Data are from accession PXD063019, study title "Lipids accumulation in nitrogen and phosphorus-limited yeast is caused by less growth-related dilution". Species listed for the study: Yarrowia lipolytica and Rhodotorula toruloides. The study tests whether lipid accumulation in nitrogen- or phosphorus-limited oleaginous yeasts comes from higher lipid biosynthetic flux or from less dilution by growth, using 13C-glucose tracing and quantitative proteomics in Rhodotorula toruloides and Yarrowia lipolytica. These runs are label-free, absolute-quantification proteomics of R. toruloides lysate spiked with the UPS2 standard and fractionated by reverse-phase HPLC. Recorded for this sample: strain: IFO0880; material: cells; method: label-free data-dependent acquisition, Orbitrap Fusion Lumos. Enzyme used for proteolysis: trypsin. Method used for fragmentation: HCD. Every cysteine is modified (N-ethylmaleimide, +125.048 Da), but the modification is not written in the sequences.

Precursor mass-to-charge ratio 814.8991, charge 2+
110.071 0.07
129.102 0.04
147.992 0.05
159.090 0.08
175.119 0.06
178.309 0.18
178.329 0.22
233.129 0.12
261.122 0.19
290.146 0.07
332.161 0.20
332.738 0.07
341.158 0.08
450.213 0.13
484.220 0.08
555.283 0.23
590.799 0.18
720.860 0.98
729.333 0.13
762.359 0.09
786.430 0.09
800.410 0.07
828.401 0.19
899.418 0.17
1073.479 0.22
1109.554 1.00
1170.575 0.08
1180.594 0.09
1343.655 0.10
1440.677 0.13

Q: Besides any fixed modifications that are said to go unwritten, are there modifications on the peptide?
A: No modification to report.

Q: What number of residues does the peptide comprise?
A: The peptide is 14 residues long.

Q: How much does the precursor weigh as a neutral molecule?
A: 1627.784 Da. Working: subtract the proton mass 1.00728 from the m/z, then multiply by 2.

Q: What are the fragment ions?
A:
| m/z | ion |
|---|---|
| 175.119 | y1 |
| 290.146 | y2 |
| 762.359 | y6 |
| 899.418 | y7 |
| 450.213 | y7²⁺ |
| 1180.594 | y10 |
| 590.799 | y10²⁺ |
| 1343.655 | y11 |
| 720.860 | y12²⁺ |
| 1109.554 | b10 |
| 555.283 | b10²⁺ |
| 233.129 | PY-CO internal |
| 261.122 | PY internal |
| 332.161 | PYA internal |
| 110.071 | imm(H) |

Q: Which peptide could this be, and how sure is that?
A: STPYAPIHEITEDR (firm)

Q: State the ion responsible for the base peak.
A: m/z 1109.554 = b10; the first 10 residues (STPYAPIHEI), charge 1+.